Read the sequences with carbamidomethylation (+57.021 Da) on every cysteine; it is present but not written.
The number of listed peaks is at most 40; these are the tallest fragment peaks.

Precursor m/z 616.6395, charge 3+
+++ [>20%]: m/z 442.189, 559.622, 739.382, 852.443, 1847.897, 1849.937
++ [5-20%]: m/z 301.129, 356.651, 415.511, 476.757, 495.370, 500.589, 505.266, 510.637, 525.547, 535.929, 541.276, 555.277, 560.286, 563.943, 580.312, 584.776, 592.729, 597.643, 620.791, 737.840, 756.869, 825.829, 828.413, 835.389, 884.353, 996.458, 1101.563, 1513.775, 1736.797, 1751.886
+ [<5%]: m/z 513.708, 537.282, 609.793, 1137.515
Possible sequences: {"TAYHESGHIIMAYLNK": "strong"}
Mass error: -3.7 ppm
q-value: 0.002
Protein's organism: Flavobacterium johnsoniae
Neutral mass: 1846.897 Da
Stretches of unproven order: T1-S6, G7-H8, A12-Y13, L14-K16
Peaks accounted for: b8++ = 442.189 | b10++ = 555.277 | y10++ = 580.312 | b11++ = 620.791 | b13++ = 737.840 | y6 = 739.382 | b9 = 996.458

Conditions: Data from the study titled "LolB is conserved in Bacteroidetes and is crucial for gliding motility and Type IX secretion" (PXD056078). The sample was taken from Flavobacterium johnsoniae. Proteolytic enzyme: trypsin. Instrument of acquisition: timsTOF Pro.